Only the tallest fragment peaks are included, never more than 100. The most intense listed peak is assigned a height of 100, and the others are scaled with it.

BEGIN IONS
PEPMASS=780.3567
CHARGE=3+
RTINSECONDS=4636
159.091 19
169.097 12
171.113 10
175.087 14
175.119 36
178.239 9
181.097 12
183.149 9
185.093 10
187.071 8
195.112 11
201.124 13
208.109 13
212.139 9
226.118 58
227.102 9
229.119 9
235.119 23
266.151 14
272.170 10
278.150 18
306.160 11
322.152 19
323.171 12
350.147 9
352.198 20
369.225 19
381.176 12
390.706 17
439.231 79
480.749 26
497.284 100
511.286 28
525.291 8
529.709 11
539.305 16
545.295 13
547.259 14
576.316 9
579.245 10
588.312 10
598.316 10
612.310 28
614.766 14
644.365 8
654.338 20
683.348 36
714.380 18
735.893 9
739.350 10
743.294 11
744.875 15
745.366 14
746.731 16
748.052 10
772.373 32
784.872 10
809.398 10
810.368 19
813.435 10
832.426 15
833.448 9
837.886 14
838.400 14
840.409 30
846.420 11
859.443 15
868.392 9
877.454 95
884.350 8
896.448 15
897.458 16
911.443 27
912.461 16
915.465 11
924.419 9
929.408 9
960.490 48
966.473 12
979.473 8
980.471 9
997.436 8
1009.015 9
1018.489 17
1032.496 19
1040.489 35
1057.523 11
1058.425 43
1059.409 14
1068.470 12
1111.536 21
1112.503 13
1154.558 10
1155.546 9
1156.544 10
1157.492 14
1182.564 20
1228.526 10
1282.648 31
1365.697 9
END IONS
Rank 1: DSDGRPDWEVAAEAWDNHLR, probability 99%
Molecular formula: C100H143N31O35 | Explained intensity: 20% | Cleavages seen: 11 of 19 | Species: Mus musculus | Order not fixed by the main ion series: S2-D7, W8-E9, N17-L19
Peak identities:
* 175.119 = y1
* 539.305 = y4
* 654.338 = y5
* 840.409 = y6
* 911.443 = y7
* 1040.489 = y8
* 1111.536 = y9
* 1182.564 = y10
* 1112.503 = y19++
* 743.294 = b7
* 1058.425 = b9
* 529.709 = b9++
* 1157.492 = b10
* 579.245 = b10++
* 1228.526 = b11
* 614.766 = b11++
* 547.259 = y9-H2O++
* 159.091 = imm. W

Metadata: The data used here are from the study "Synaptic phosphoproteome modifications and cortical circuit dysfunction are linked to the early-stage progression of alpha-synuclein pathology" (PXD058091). The sample material stems from Mus musculus. The proteins were cleaved with trypsin. Spectra were recorded on Orbitrap Fusion Lumos using HCD fragmentation.